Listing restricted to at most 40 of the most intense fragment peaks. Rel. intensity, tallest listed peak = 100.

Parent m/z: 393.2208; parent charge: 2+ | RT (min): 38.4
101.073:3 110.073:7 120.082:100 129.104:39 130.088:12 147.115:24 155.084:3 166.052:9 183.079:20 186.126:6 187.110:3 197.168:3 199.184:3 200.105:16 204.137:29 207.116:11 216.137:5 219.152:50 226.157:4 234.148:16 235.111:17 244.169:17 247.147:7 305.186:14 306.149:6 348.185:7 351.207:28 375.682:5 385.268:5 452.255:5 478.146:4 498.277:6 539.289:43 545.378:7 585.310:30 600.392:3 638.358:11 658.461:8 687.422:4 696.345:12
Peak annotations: 147.115 -> y1, 234.148 -> y2, 305.186 -> y3, 452.255 -> y4, 539.289 -> y5, 638.358 -> y6, 247.147 -> b2, 129.104 -> y1-H2O, 130.088 -> y1-NH3, 216.137 -> y2-H2O, 219.152 -> a2, 187.110 -> int. VS, 207.116 -> int. SF-CO, 235.111 -> int. SF, 306.149 -> int. SFA, 120.082 -> immonium F
Rank 1: FVSFASK
Probability correct: 0.90
Monoisotopic mass: 784.4119 Da
Precursor mass error: +19.2 ppm
Matched intensity: 60%
Backbone bonds with an ion: 6 of 6
Protein match: NAD(P)H-dependent oxidoreductase (KII88_03060, A0AB35FY76)
Taxon: Leuconostoc gelidum
Precursor neutral mass: 784.427 Da
Residues whose order the peaks leave open: none

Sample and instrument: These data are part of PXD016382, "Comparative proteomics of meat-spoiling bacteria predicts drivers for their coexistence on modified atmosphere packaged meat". Recorded for this sample: material: bacterial cells; medium: meat simulation medium; time: exponential growth phase. Digestion enzyme: trypsin. Peptides were fragmented with HCD and the spectra were recorded on Q Exactive HF-X.